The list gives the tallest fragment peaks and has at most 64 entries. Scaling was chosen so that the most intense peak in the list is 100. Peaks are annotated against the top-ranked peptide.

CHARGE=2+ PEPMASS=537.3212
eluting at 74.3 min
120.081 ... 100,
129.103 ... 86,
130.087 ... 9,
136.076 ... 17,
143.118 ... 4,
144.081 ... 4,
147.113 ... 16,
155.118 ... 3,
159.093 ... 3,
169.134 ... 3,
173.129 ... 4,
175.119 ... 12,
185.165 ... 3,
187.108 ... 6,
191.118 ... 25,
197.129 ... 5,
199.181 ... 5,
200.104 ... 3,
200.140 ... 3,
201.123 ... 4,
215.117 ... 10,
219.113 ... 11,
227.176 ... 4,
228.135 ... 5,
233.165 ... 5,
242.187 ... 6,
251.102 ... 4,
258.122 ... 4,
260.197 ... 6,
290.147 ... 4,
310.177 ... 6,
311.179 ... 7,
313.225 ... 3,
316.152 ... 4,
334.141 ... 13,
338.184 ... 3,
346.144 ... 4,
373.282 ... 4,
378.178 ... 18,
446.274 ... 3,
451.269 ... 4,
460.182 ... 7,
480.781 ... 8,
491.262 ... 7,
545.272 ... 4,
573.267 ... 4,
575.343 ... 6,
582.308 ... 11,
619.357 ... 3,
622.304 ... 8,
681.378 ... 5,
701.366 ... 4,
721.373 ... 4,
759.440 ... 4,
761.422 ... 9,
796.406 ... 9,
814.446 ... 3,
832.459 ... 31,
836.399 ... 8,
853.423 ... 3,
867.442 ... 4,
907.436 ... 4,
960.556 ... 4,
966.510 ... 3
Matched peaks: 129.103 [y1-H2O]; 832.459 [y7]; 147.113 [y1]; 761.422 [y6]; 130.087 [y1-NH3]; 480.781 [y8²⁺]; 242.187 [b2]; 575.343 [y5]; 260.197 [y2]; 701.366 [b6]; 960.556 [y8]; 373.282 [y3]; 159.093 [imm. W]; 814.446 [b7]; 313.225 [b3]
Suggested sequence: LKAWSDILK
How sure: near certain
Could also be: none
Formula: C51H84N12O13
Precursor mass error: -0.2 ppm
Share of listed intensity explained: 33%
Measured neutral mass: 1072.628 Da
Stretches of unproven order: S5-D6

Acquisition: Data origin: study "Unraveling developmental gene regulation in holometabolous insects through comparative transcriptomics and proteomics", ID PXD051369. Species of origin: Bombyx mori. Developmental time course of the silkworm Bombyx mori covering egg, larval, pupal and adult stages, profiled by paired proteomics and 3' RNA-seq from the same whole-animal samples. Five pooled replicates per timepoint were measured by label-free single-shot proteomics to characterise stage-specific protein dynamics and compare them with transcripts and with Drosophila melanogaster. Sample conditions: material: whole animal; time: pupa, day 3 post-pupation; stage: pupa. Protease for the digest: trypsin. Instrument and fragmentation method: Orbitrap Exploris 480, HCD.